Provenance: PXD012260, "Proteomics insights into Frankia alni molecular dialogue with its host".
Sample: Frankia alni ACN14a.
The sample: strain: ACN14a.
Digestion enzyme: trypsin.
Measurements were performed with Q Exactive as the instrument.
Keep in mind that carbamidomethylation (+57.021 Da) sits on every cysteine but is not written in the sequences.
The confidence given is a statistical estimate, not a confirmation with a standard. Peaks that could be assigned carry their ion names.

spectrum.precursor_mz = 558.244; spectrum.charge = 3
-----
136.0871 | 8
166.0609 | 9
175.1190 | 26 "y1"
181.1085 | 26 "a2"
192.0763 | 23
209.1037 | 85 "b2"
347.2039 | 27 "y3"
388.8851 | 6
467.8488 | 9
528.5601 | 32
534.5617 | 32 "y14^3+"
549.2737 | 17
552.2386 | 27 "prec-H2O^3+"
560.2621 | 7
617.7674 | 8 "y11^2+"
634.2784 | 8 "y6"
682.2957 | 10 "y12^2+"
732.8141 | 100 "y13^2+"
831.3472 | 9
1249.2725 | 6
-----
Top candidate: AHTEDRVDDGDDTAR
Chance of being right: 99%
Modifications: none; Explained intensity: 73%; Bond coverage: 7 of 14; Organism: Frankia alni; Order taken from the database: D5-D9, G10-D12, T13-A14